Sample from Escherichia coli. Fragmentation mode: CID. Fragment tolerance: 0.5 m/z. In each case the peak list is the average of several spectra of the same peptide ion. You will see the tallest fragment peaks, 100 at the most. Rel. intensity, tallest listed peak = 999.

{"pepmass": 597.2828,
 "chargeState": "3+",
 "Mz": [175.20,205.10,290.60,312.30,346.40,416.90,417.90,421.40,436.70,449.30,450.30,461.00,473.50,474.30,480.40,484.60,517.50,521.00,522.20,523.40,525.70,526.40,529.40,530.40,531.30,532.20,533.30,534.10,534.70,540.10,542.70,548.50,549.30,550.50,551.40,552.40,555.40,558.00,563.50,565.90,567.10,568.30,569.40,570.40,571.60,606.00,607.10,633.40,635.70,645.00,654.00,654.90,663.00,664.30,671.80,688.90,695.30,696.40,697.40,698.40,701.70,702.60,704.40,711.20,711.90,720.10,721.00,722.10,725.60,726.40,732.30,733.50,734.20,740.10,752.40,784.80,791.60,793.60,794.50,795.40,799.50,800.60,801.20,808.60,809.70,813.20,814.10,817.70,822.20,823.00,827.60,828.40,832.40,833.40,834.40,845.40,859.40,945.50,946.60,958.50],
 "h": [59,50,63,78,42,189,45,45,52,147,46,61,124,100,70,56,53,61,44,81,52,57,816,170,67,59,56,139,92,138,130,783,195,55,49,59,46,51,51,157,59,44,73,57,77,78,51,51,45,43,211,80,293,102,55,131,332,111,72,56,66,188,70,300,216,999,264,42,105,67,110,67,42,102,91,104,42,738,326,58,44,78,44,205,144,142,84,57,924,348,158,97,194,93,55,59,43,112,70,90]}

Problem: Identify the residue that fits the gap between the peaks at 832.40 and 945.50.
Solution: The residue mass of leucine or isoleucine (L/I) is 113.08, which matches the gap of 113.10.

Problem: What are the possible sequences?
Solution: FGFNEHLLHDMHHR
Assignment confidence: 99%
Lower-ranked matches: none

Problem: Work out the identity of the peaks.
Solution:
- y11 2+, 720.10
- y13 2+, 822.20
- y12 3+, 529.40
- b9 2+ or y13 3+, 548.50
- y12 2+, 793.60
- y5, 695.30
- y10-H2O 2+, 654.00
- b13 2+, 808.60
- y6, 832.40
- y6 2+, 416.90
- y3, 449.30
- y7 2+, 473.50
- y7, 945.50
- y5 isotope, 696.40
- b6, 732.30
- b12 2+, 740.10
- y6 isotope, 833.40
- b8, 958.50
- y2, 312.30
- y7 isotope, 946.60
- y1, 175.20
- b7, 845.40
- b2, 205.10
- y3 isotope, 450.30